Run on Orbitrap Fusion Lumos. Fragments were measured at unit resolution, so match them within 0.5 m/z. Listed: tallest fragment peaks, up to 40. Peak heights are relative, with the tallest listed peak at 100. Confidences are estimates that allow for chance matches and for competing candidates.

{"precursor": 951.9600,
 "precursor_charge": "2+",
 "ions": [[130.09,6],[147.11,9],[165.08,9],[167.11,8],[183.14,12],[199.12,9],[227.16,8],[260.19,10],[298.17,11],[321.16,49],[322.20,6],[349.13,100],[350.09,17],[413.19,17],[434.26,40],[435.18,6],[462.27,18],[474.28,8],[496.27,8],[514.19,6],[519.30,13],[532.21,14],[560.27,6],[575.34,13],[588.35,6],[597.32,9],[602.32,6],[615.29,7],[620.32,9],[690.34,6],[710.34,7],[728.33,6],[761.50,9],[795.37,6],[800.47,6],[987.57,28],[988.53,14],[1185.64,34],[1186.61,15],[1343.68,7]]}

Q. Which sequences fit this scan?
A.
* (-17.03)-QAS(+79.97)PLGTPTPEADTTLLK	confident

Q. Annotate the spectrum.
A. y(1) 147.11 | y(2) 260.19 | y(4) 474.28 | y(5) 575.34 | y(7) 761.50 | y(9) 987.57 | y(11) 1185.64 | y(13) 1343.68 | b(2) 183.14 | b(3) 350.09 | b(5) 560.27 | y(1)-NH3 130.09 | b(2)-H2O 165.08 | b(4)-H3PO4 349.13 | b(5)-H3PO4 462.27 | b(6)-H3PO4 519.30 | b(7)-H3PO4 620.32 | a(5) 532.21 | y(9) iso1 988.53 | y(11) iso1 1186.61

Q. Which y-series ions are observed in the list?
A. y1, y2, y4, y5, y7, y9, y11 and y13.

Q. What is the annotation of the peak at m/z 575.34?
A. m/z 575.34 is assigned as y(5), that is, the last 5 residues (TTLLK), charge 1+.

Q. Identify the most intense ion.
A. The peak at m/z 349.13 comes from b(4)-H3PO4, that is, the first 4 residues (QASP), charge 1+ after loss of phosphoric acid.

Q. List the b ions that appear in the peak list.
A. b2, b3 and b5.